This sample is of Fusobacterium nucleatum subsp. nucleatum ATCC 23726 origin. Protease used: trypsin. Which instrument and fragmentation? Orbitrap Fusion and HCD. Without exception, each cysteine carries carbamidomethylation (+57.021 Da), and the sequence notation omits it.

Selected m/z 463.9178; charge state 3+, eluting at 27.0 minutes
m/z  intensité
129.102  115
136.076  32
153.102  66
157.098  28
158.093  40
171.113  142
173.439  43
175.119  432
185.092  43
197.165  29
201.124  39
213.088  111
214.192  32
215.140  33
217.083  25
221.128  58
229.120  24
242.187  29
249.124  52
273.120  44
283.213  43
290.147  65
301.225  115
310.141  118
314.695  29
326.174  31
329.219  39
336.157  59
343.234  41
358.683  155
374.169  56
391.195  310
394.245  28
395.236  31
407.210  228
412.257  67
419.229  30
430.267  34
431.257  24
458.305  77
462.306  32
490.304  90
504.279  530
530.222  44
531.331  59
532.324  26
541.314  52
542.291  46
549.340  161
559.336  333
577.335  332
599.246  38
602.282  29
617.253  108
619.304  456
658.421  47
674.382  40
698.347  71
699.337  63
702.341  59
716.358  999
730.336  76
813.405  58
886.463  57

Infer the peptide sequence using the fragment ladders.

Taking the precursor at m/z 463.9178 with its charge of 3+, we get a neutral mass of 1388.732 Da.

y series, C-terminal residue first, counted from water plus a proton (19.018):
y1 175.119: +156.101 = R
y2 290.147: +115.028 = D
y3 391.195: +101.048 = T
y4 504.279: +113.084 = L/I
y5 619.304: +115.025 = D
y6 716.358: +97.054 = P
y7 813.405: +97.047 = P
Remaining mass between the last y ion and MH+: 576.33 = a gap, left open

b-ion ladder, read starting at the N-terminus, from a single proton (1.007):
b2 242.187: +241.180 = a gap, perhaps K + L/I
b3 343.234: +101.047 = T
b4 490.304: +147.070 = F
b5 577.335: +87.031 = S
b6 674.382: +97.047 = P
b8 886.463: +212.081 = a gap, perhaps D + P

From these steps alone: [241.180]TFSPPDLTDR. Each L may be isoleucine.

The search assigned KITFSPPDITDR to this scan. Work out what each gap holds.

Gap 241.180 -> KI (241.179)
Its calculated mass is 1388.730 Da, and the precursor gives 1388.732.

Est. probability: 0.99
Assigned peaks:
| m/z | ion |
|---|---|
| 175.119 | y1 |
| 290.147 | y2 |
| 391.195 | y3 |
| 504.279 | y4 |
| 619.304 | y5 |
| 716.358 | y6 |
| 358.683 | y6 2+ |
| 813.405 | y7 |
| 407.210 | y7 2+ |
| 242.187 | b2 |
| 343.234 | b3 |
| 490.304 | b4 |
| 577.335 | b5 |
| 674.382 | b6 |
| 886.463 | b8 |
| 158.093 | y1-NH3 |
| 273.120 | y2-NH3 |
| 374.169 | y3-NH3 |
| 602.282 | y5-NH3 |
| 698.347 | y6-H2O |
| 699.337 | y6-NH3 |
| 542.291 | b10-NH3 2+ |
| 214.192 | a2 |
| 462.306 | a4 |
| 549.340 | a5 |
| 157.098 | int. SP-CO |
| 185.092 | int. SP |
| 201.124 | int. DI-CO |
| 213.088 | int. PD |
| 215.140 | int. IT |
| 217.083 | int. TD |
| 221.128 | int. TF-CO |
| 229.120 | int. DI |
| 249.124 | int. TF |
| 310.141 | int. PPD |
| 326.174 | int. PDI |
| 336.157 | int. TFS |
Looks chimeric with: EREDSIVTGIIR, charge 3, m/z 463.26; its peaks: y4 458.305, b4 530.222, b5 617.253, y6 658.421, b6 730.336